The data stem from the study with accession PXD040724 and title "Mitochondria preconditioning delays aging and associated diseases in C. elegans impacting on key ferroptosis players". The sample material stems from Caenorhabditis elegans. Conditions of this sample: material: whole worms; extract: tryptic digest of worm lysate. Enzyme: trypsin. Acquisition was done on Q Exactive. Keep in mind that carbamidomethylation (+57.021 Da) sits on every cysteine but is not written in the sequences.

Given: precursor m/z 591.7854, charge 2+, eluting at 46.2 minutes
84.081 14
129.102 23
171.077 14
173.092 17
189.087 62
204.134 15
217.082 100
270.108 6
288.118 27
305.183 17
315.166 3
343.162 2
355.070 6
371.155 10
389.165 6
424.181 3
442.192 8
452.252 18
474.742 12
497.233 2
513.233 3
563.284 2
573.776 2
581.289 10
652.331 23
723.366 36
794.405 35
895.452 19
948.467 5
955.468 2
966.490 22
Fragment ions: [(84.081, "imm(K-17)"), (129.102, "y(1)-18"), (173.092, "int. AT"), (189.087, "a(2)"), (204.134, "y(2)"), (217.082, "b(2)"), (270.108, "b(3)-18"), (288.118, "b(3)"), (305.183, "y(3)"), (315.166, "int. ATAA"), (343.162, "int. AAAE"), (371.155, "b(4)-18"), (389.165, "b(4)"), (442.192, "b(5)-18"), (452.252, "y(4)"), (474.742, "y(10)-18^2"), (513.233, "b(6)-18"), (563.284, "y(5)-18"), (581.289, "y(5)"), (652.331, "y(6)"), (723.366, "y(7)"), (794.405, "y(8)"), (895.452, "y(9)"), (966.490, "y(10)")]
Match: SEATAAAEFTGK, 0.99
PTMs: none
Formula: C50H79N13O20
Error: -0.2 ppm
Matched intensity: 93%
Cleavages seen: 9 of 11
Organism: Caenorhabditis elegans